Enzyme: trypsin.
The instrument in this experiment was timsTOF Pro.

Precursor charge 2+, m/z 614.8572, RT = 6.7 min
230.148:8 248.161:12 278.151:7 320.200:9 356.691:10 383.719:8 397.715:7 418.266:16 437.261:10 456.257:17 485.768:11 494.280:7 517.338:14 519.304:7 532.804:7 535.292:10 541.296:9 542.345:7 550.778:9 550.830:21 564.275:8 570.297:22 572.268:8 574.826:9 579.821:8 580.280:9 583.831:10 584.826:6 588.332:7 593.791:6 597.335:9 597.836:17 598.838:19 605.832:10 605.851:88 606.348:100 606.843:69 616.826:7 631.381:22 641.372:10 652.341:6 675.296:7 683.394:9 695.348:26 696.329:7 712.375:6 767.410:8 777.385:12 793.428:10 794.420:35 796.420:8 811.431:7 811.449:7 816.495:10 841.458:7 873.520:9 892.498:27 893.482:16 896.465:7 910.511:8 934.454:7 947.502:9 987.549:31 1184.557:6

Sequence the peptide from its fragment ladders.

The precursor m/z of 614.8572 at charge 2+ translates to a neutral mass of 1227.700 Da.

y-ion ladder, read starting at the C-terminus, from H2O plus a proton (19.018):
y2 248.161: +229.143 = possibly K + T (order not shown)
y4 418.266: +170.105 = possibly A + V, or G + L/I (order not shown)
y5 517.338: +99.072 = V
y6 631.381: +114.043 = N
y7 816.495: +185.114 = K(+57.02)
y8 873.520: +57.025 = G
y9 987.549: +114.029 = N
Intact peptide (MH+) less the final y ion: 241.16 = possibly L/I + Q (order not shown)

Start at 1.007 (a proton) and follow the b series from the N-terminus:
b? 712.375: +711.368 = a stretch of undetermined residues
b? 811.449: +99.074 = V
b? 910.511: +99.062 = V
MH+ less water exceeds the last b ion by 300.19, corresponding to a stretch of undetermined residues

Given the precursor mass, the b ion at 910.511 and the y ion at 248.161 break bonds that are 71.04 apart: A

Sequence with mass gaps: <241.16>NGK[Carbamidomethyl]NVVA<229.143>.

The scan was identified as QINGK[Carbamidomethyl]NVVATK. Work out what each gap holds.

Gap 241.16 -> QI (241.143)
Gap 229.143 -> TK (229.143)
Total: 1227.694 Da calculated, 1227.700 Da from the precursor.

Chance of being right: 90%
Peak labels: 606.35 = precursor-NH3++, 605.85 = precursor-H2O++, 794.42 = b(7)-NH3+, 987.55 = y(9)+, 892.50 = b(8)-H2O+, 695.35 = b(6)-NH3+, 631.38 = y(6)+, 550.83 = y(10)++, 456.26 = int. GK[Carbamidomethyl]NV, 893.48 = b(8)-NH3+, 418.27 = y(4)+, 517.34 = y(5)+, 248.16 = y(2)+, 485.77 = y(9)-NH3++, 816.50 = y(7)+, 437.26 = y(8)++, 793.43 = b(7)-H2O+, 356.69 = b(6)++, 873.52 = y(8)+, 910.51 = b(8)+, 230.15 = y(2)-H2O+, 494.28 = y(9)++, 811.45 = b(7)+, 532.80 = b(10)-H2O++, 397.72 = b(7)-NH3++, 712.38 = b(6)+